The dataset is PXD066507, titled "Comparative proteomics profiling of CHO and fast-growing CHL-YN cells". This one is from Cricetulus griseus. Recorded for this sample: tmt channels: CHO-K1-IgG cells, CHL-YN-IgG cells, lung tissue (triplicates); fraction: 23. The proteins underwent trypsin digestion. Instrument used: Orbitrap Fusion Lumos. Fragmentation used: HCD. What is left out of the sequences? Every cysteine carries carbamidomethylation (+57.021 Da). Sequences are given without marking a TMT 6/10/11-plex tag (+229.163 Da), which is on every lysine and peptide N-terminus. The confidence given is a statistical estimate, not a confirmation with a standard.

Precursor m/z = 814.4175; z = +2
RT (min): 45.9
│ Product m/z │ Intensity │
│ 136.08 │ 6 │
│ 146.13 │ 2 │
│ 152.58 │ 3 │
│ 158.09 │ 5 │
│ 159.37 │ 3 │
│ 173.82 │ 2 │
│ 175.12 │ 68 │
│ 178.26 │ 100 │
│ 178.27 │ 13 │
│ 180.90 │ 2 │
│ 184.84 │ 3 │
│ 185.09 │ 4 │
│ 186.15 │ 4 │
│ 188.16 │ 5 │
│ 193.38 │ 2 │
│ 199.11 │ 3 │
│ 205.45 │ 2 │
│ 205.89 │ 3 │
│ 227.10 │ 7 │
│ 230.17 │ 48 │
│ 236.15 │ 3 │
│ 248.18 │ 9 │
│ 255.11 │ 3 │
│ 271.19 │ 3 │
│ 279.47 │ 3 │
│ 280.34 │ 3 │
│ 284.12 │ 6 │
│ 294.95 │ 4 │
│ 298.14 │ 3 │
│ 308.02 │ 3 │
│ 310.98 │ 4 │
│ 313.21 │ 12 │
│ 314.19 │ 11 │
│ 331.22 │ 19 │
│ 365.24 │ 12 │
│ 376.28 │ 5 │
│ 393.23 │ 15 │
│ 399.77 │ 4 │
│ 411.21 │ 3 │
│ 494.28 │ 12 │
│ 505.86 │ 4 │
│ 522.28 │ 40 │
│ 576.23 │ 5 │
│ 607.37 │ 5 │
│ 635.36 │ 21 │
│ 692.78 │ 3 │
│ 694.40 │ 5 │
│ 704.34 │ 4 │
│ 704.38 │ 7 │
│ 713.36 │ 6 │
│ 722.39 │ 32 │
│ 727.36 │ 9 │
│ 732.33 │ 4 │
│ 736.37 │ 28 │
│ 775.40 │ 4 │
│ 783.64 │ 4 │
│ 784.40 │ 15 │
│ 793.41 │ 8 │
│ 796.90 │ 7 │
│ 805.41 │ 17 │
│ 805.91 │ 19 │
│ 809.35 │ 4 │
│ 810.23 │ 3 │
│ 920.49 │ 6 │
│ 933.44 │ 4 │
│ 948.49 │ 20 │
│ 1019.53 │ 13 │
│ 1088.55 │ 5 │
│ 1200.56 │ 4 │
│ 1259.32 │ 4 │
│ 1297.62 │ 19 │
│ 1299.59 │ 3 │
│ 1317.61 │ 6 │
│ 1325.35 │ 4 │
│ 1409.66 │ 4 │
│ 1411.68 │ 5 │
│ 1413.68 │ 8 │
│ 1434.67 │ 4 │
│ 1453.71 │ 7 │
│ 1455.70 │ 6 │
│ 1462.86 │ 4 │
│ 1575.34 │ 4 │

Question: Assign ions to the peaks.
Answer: 175.12 -> y1 +R, 331.22 -> y2 +R, 393.23 -> b1 +Y, 522.28 -> b2 +E, 635.36 -> b3 +L, 722.39 -> b4 +S, 948.49 -> b6 +PE, 1019.53 -> b7 +A, 1297.62 -> b9 +YD, 1453.71 -> b10 +R, 727.36 -> b10^2, 158.09 -> y1-NH3, 313.21 -> y2-H2O, 314.19 -> y2-NH3, 1088.55 -> y9-H2O, 704.38 -> b4-H2O, 365.24 -> a1, 494.28 -> a2, 607.37 -> a3, 694.40 -> a4, 920.49 -> a6, 805.41 -> precursor-H2O^2, 805.91 -> precursor-NH3^2, 185.09 -> int. SP, 199.11 -> int. PE-CO, 227.10 -> int. PE, 298.14 -> int. PEA, 576.23 -> int. PEAYD, 732.33 -> int. PEAYDR, 136.08 -> imm. Y, 230.17 -> tag ion

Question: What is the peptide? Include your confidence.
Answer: YELSPEAYDRR - 99%

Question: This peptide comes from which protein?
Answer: Tubulin-folding cofactor B (Tbcb, A0A9J7GNU9), residues 107 to 117; it is shared, with other genes numbering 3.